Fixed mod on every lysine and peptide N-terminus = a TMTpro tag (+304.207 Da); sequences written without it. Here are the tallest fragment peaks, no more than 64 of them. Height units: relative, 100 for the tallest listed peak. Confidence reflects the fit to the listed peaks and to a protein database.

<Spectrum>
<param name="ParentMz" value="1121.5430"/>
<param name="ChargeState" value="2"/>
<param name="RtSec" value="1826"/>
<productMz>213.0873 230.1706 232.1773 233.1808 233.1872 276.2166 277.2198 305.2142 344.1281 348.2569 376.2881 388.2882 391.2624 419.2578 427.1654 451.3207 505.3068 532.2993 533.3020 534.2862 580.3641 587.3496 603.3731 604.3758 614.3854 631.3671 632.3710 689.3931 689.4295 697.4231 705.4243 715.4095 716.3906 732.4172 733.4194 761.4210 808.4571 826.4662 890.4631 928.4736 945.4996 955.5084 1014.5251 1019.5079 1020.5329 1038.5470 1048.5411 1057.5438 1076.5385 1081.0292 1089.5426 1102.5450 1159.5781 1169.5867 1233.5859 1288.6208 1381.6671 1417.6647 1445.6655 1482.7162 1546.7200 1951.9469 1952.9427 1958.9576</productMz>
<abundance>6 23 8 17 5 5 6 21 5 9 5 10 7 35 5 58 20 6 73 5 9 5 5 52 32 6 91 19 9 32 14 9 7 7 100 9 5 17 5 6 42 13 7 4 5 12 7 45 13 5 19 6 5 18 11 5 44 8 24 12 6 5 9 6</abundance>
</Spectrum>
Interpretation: NNVTPDMM(ox)EEM(ox)YK
Assignment confidence: 0.95
Elemental formula: C82[13C]14H154N18[15N]4O32S3; Monoisotopic mass: 2241.0613 Da; Error: +4.5 ppm; Intensity explained: 69%; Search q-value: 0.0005; Source protein: Large ribosomal subunit protein uL18 (Rpl5, P47962); Position in protein: 229-241; Precursor neutral mass: 2241.071 Da; Stretches of unproven order: P5-D6
Assigned peaks: y1 at 451.32, y2 at 614.39, y3 at 761.42, y4 at 890.46, y5 at 1019.51, b1 at 419.26, b2 at 533.30, b3 at 632.37, b4 at 733.42, b6 at 945.50, b7 at 1076.54, y3-CH4SO at 697.42, y4-CH4SO at 826.47, y5-CH4SO at 955.51, y6-CH4SO at 1102.55, y7-CH4SO at 1233.59, y9-CH4SO at 1445.67, y10-CH4SO at 1546.72, b4-H2O at 715.41, b4-NH3 at 716.39, b6-NH3 at 928.47, b8-CH4SO at 1159.58, b9-CH4SO at 1288.62, b10-CH4SO at 1417.66, a1 at 391.26, a2 at 505.31, a3 at 604.38, a4 at 705.42, a7 at 1048.54, precursor-CH4SO 2+ at 1089.54, int(PD) at 213.09, int(PDM) at 344.13, tag ion at 305.21

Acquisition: The sample was sourced from Mus musculus. Proteolytic enzyme: trypsin. Instrument: Orbitrap Exploris 480 (fragmentation by HCD).